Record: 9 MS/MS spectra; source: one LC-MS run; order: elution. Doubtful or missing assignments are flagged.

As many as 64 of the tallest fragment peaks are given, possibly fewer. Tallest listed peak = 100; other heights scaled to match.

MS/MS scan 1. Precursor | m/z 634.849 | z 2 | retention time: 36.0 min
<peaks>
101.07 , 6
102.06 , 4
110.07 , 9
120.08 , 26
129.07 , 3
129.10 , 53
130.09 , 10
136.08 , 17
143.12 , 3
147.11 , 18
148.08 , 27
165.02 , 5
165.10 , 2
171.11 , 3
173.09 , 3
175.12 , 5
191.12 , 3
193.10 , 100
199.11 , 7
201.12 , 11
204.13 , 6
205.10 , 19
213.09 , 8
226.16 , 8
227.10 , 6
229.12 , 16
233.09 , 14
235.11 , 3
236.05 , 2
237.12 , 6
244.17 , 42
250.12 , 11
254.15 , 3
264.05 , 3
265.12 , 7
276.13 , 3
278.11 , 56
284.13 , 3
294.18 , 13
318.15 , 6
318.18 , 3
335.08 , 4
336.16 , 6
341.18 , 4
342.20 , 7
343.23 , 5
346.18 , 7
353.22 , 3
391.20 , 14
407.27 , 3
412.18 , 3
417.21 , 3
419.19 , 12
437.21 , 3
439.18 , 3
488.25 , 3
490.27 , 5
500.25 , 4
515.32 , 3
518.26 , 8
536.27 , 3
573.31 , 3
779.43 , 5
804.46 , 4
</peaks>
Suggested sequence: [Carbamidomethyl]-YGLVTYATVPK
ID confidence: 75%
Lower-ranked matches: -
Peaks accounted for: y1-H2O (129.10) | y1-NH3 (130.09) | imm. Y (136.08) | internal GL-CO (143.12) | y1 (147.11) | internal GL (171.11) | internal AT (173.09) | a1 (193.10) | internal VT (201.12) | y2-H2O (226.16) | internal YA (235.11) | internal TY-CO (237.12) | y2 (244.17) | a2 (250.12) | internal TY (265.12) | b2 (278.11) | internal TYA-H2O (318.15) | internal TYA (336.16) | y3 (343.23) | b3 (391.20) | internal TYAT (437.21) | b4 (490.27) | y5 (515.32) | b5-H2O (573.31) | y7 (779.43)

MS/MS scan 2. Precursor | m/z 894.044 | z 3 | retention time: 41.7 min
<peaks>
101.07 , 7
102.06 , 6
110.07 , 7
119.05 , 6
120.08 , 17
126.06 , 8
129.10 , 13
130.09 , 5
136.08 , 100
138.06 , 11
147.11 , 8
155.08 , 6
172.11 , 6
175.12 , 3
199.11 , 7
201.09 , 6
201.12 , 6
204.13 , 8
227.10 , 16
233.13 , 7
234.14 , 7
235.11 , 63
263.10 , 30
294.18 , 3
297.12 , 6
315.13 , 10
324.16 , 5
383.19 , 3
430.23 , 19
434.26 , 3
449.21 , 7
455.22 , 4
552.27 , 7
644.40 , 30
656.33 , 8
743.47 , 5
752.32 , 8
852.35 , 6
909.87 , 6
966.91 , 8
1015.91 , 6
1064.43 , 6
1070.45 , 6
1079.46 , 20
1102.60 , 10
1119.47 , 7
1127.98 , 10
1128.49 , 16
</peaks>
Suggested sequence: DFYPPEIDVEWQSNEHPEPEGK with a calcium ion in place of two protons (+37.947 Da); the site is not settled
ID confidence: 40%
Lower-ranked matches: -
Peaks accounted for: imm. Q (101.07) | imm. E (102.06) | imm. H (110.07) | imm. F (120.08) | y1-H2O (129.10) | y1-NH3 (130.09) | imm. Y (136.08) | y1 (147.11) | internal PE-CO (199.11) | y2 (204.13) | internal PE (227.10) | a2 (235.11) | b2 (263.10) | internal PPE (324.16) | y4 (430.23) | internal PEID (455.22) | internal PPEID (552.27) | y6 (656.33) | y19 3+ (752.32) | y14 2+ (852.35) | y15 2+ (909.87) | y18-H2O 2+ (1070.45) | y18 2+ (1079.46) | y19-NH3 2+ (1119.47) | y19 2+ (1127.98) | y19 2+ iso1 (1128.49)

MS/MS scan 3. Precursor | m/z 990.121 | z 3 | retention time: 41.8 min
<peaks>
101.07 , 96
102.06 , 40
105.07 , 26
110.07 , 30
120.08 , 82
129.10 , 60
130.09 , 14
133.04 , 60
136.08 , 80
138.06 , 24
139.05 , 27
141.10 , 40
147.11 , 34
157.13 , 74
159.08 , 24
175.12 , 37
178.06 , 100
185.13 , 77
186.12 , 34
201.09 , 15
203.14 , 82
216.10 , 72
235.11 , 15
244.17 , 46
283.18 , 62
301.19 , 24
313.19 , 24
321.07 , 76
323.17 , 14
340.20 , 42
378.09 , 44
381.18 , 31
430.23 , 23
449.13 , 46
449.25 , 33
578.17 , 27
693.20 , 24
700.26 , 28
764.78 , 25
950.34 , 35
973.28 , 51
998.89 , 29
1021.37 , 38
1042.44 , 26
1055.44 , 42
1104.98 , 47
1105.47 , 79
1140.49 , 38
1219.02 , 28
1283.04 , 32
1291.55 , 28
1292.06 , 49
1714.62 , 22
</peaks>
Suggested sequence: C[Carbamidomethyl]C[Carbamidomethyl]GAEDKEAC[Carbamidomethyl]FAEEGPK[Carbamidomethyl]LVASSQLALA
ID confidence: 45%
Lower-ranked matches: C[Carbamidomethyl]C[Carbamidomethyl]GAEDKEAC[Carbamidomethyl]FAEE[Carbamidomethyl]GPKLVASSQLALA (confidence 25%)
Peaks accounted for (first sequence): imm. Q (101.07) | imm. E (102.06) | imm. F (120.08) | a1 (133.04) | y2-H2O (185.13) | y2 (203.14) | internal QLA (313.19) | b2 (321.07) | internal GPK[Carbamidomethyl] (340.20) | b3 (378.09) | b4 (449.13) | b5 (578.17) | b6 (693.20) | b12 2+ (700.26) | b13 2+ (764.78) | b8 (950.34) | b17 2+ (998.89) | b9 (1021.37) | b18 2+ (1055.44) | b19 2+ (1104.98) | b19 2+ iso1 (1105.47) | b20 2+ (1140.49) | b22-NH3 2+ (1219.02) | b23-NH3 2+ (1283.04) | b23 2+ (1291.55) | b23 2+ iso1 (1292.06) | b15 (1714.62)

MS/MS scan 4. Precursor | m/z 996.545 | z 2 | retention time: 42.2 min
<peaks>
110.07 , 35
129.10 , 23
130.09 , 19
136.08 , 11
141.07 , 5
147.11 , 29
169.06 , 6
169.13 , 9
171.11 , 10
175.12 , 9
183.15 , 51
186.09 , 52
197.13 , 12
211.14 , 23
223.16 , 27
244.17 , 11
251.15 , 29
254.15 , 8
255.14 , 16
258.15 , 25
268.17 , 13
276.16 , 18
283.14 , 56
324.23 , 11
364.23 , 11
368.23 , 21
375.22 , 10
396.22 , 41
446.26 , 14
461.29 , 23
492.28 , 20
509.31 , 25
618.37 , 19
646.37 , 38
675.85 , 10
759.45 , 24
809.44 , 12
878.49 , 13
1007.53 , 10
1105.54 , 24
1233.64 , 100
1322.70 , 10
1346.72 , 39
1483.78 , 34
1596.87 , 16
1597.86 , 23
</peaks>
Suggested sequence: unassigned

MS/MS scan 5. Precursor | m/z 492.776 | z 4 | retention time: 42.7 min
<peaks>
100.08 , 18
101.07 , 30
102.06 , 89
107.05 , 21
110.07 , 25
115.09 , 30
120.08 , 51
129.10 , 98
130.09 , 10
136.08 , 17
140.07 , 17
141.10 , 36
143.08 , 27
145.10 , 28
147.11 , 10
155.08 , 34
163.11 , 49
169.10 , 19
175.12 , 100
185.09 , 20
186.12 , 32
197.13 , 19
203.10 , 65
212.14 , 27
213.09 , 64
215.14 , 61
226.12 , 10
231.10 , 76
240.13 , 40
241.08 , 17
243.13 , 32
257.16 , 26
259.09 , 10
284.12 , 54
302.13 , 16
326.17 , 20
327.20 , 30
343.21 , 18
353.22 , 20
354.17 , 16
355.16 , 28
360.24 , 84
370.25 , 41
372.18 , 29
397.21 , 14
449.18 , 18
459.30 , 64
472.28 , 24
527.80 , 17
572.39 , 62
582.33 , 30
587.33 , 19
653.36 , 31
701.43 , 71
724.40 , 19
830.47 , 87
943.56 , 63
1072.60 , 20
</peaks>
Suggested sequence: [Carbamidomethyl]-AKLPDAAATELEELVGKR
ID confidence: 50%
Lower-ranked matches: AK[Carbamidomethyl]LPDAAATELEELVGKR (confidence 25%)
Peaks accounted for (first sequence): a1 (101.07) | imm. E (102.06) | internal AA-CO (115.09) | internal AA (143.08) | y1 (175.12) | internal PD-CO (185.09) | internal GK (186.12) | internal TE-CO (203.10) | internal PD (213.09) | internal EL-CO (215.14) | internal TE (231.10) | b2-NH3 (240.13) | internal EE-H2O (241.08) | internal EL (243.13) | b2 (257.16) | internal EE (259.09) | internal PDA (284.12) | internal ATE (302.13) | internal LPD (326.17) | y3-NH3 (343.21) | b3-NH3 (353.22) | internal ELE-H2O (354.17) | internal PDAA (355.16) | y3 (360.24) | b3 (370.25) | internal ELE (372.18) | internal LPDA (397.21) | y4 (459.30) | y8 2+ (472.28) | y9-H2O 2+ (527.80) | y5 (572.39) | b5 (582.33) | y10 2+ (587.33) | b6 (653.36) | y6 (701.43) | b7 (724.40) | y7 (830.47) | y8 (943.56) | y9 (1072.60)

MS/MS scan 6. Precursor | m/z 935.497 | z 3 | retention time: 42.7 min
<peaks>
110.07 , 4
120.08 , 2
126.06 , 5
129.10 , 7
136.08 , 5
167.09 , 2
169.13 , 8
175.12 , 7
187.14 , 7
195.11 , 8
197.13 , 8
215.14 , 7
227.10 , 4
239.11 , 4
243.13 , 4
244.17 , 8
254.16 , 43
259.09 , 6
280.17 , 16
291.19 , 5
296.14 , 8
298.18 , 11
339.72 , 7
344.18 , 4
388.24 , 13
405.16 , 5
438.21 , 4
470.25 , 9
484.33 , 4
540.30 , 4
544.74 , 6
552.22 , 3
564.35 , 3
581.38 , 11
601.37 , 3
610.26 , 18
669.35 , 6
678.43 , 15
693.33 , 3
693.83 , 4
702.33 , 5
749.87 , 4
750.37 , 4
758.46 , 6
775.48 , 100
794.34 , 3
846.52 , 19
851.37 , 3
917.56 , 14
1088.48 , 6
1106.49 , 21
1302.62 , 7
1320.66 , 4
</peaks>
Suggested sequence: TH[Carbamidomethyl]AAGDPSGPSAPVTIEELAAPPPPVLR
ID confidence: 40%
Lower-ranked matches: [Carbamidomethyl]-THAAGDPSGPSAPVTIEELAAPPPPVLR (confidence 25%)
Peaks accounted for (first sequence): imm. H (110.07) | internal PV-CO (169.13) | y1 (175.12) | internal TI-CO (187.14) | internal PP (195.11) | internal PV (197.13) | internal TI (215.14) | b5-H2O 2+ (239.11) | internal IE (243.13) | internal EE (259.09) | internal PVT-H2O (280.17) | y5 2+ (291.19) | b2 (296.14) | internal PVT (298.18) | y6 2+ (339.72) | internal TIE (344.18) | y7 2+ (388.24) | b4 (438.21) | y4 (484.33) | internal PVTIE (540.30) | b12-H2O 2+ (544.74) | y5-NH3 (564.35) | y5 (581.38) | internal PPPPVL (601.37) | b6 (610.26) | internal PVTIEE (669.35) | y6 (678.43) | b15-H2O 2+ (693.33) | b15-H2O 2+ iso1 (693.83) | b15 2+ (702.33) | b16-H2O 2+ (749.87) | b16-H2O 2+ iso1 (750.37) | y7-NH3 (758.46) | y7 (775.48) | b8 (794.34) | y8 (846.52) | b9 (851.37) | y9 (917.56) | b12-H2O (1088.48) | b12 (1106.49) | b14 (1302.62)

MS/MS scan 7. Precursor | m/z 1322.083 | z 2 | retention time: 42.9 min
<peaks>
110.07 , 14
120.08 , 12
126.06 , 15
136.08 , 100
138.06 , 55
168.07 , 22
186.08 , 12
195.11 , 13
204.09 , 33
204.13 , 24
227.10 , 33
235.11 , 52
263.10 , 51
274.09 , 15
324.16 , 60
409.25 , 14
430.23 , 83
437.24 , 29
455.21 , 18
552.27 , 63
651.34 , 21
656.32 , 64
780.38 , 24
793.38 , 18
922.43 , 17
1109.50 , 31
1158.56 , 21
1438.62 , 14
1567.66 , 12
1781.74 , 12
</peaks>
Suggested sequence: DFYPPEIDVEWQSN[Deamidated]EHPEPEGK
ID confidence: 85%
Lower-ranked matches: -
Elemental formula: C119H163N27O42
Matched intensity: 76%
Protein match: Immunoglobulin heavy constant mu (IGHM, H9GZQ9)
Peaks accounted for: imm. H (110.07) | imm. F (120.08) | imm. Y (136.08) | internal PP (195.11) | y2 (204.13) | internal PE (227.10) | a2 (235.11) | b2 (263.10) | internal PPE (324.16) | y4 (430.23) | internal PPEI (437.24) | internal PEID (455.21) | internal PPEID (552.27) | internal PPEIDV (651.34) | y6 (656.32) | y7 (793.38) | y8 (922.43) | y19 2+ (1109.50) | y12 (1438.62) | y13 (1567.66)

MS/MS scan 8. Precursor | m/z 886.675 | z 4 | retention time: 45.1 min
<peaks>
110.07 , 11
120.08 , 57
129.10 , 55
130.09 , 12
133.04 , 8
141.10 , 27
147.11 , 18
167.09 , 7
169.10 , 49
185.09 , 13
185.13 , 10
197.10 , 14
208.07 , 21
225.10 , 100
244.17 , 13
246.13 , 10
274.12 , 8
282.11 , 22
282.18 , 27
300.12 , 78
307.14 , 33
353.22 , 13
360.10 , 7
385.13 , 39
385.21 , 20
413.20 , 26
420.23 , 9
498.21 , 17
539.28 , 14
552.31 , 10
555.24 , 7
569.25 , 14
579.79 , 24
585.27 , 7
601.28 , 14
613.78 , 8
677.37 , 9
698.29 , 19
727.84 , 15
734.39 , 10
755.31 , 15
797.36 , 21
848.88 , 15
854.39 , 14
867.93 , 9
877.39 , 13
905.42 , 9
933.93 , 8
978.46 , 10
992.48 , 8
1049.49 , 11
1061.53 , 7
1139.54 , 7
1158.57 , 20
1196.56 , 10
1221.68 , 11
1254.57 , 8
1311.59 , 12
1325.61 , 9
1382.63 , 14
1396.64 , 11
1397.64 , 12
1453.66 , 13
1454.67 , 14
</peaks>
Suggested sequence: unidentified

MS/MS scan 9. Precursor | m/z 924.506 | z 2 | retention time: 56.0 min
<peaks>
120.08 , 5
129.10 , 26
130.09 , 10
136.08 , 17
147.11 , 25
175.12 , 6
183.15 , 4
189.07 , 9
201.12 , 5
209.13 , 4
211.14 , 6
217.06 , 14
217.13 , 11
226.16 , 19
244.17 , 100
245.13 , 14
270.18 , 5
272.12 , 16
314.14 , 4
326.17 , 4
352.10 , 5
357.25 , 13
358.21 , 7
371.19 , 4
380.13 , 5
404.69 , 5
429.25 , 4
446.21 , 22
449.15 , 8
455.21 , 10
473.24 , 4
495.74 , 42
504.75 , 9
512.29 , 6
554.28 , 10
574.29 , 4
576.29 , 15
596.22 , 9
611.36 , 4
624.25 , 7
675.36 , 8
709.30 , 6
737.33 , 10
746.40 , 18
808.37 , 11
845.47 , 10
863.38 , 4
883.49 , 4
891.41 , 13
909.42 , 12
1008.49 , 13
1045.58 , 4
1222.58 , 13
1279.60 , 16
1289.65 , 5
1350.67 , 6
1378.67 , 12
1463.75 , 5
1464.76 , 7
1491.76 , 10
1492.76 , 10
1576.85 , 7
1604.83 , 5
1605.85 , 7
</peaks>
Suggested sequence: M[Oxidation]S[Dehydrated]YPFLATVVDGVLLPK
ID confidence: 85%
Lower-ranked matches: -
Elemental formula: C88H138N18O23S
Matched intensity: 65%
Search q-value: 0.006
Protein match: Carboxylic ester hydrolase (LOC100050685, A0A9L0SFT5)
Peaks accounted for: imm. F (120.08) | y1-H2O (129.10) | y1-NH3 (130.09) | imm. Y (136.08) | y1 (147.11) | internal LP-CO (183.15) | a2 (189.07) | internal TV (201.12) | internal LP (211.14) | b2 (217.06) | internal PF-CO (217.13) | y2-H2O (226.16) | y2 (244.17) | internal PF (245.13) | internal GVL (270.18) | internal VDG (272.12) | y3 (357.25) | internal PFL (358.21) | internal VVDG (371.19) | b3 (380.13) | internal PFLA (429.25) | b5 (624.25) | b6 (737.33) | b7 (808.37) | b8-H2O (891.41) | b8 (909.42) | b9 (1008.49) | b11 (1222.58) | b12 (1279.60) | a13 (1350.67) | b13 (1378.67) | b14 (1491.76) | b14 iso1 (1492.76) | a15 (1576.85) | b15 (1604.83)

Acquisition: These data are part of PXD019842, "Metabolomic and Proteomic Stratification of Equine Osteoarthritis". The sample originates from Equus caballus. Sample conditions: material: synovial fluid; extract: native (no depletion). Peptides were generated by digestion with trypsin. The mass spectrometer used for acquisition was Q Exactive.